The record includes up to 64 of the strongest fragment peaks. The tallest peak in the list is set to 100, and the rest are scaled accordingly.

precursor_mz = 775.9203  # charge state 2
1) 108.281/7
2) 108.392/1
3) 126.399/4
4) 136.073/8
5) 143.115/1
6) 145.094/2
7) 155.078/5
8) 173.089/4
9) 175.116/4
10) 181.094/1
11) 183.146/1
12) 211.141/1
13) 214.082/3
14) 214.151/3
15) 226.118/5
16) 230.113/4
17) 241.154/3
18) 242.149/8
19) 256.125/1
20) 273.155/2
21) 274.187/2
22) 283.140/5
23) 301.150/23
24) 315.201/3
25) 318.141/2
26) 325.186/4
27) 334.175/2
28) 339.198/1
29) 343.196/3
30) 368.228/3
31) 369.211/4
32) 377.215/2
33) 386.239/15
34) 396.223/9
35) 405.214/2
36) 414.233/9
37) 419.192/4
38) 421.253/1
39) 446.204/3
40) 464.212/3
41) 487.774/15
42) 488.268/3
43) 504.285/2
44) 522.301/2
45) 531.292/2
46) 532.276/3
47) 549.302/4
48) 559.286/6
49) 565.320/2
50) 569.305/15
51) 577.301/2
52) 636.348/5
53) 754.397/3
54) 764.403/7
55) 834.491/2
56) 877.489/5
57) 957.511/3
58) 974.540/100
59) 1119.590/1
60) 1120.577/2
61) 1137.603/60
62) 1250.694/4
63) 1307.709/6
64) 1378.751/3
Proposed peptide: ATAGIYPLQNTFVR (99%)
Molecular formula: C71H111N19O20; Theoretical neutral mass: 1549.8253 Da; Error: +0.5 ppm; Share of listed intensity explained: 82%
Peak labels:
ion	m/z
y1	175.116
y2	274.187
y3	421.253
y4	522.301
y5	636.348
y6	764.403
y7	877.489
y8	974.540
y8^2	487.774
y9	1137.603
y9^2	569.305
y10	1250.694
y11	1307.709
y12	1378.751
b2	173.089
b4	301.150
b5	414.233
b6	577.301
y8-17	957.511
y9-18	1119.590
y9-17	1120.577
b2-18	155.078
b3-18	226.118
b4-18	283.140
b5-18	396.223
b6-18	559.286
a4	273.155
a5	386.239
a6	549.302
int TAG	230.113
int LQ	242.149
int GIY	334.175
int TAGI	343.196
int AGIY	405.214
imm Y	136.073

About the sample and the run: Derived from Marchantia polymorpha. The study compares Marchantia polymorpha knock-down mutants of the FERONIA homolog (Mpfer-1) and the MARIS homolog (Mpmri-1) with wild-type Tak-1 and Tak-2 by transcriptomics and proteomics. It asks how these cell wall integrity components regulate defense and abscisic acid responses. Recorded for this sample: run type: fraction series; material: thallus with rhizoids; pooled conditions: Tak-1, Tak-2, Mpfer-1, Mpmri-1; extract: strong cation exchange fractionation; fraction: SCX fraction 8. The protease here was trypsin. Tandem mass spectra were obtained on Q Exactive Plus by means of HCD fragmentation.